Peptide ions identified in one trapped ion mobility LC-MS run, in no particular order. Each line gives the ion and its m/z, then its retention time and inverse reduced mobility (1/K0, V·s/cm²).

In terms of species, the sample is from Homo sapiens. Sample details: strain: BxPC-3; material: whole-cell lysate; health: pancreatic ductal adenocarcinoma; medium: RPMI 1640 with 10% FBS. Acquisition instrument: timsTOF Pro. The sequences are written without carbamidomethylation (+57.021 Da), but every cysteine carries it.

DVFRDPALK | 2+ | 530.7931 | 26.0 min | 0.842
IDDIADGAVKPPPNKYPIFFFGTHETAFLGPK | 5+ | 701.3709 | 45.8 min | 1.023
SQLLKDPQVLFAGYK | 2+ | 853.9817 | 38.8 min | 1.117
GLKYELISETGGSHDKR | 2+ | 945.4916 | 20.5 min | 1.194
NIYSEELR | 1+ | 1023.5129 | 24.3 min | 1.157
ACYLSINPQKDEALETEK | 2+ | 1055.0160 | 30.8 min | 1.211
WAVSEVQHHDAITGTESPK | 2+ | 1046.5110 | 24.5 min | 1.180
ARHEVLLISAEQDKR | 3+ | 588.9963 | 18.1 min | 0.887
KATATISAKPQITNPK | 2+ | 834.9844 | 16.5 min | 1.114
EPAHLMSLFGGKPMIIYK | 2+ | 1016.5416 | 41.6 min | 1.265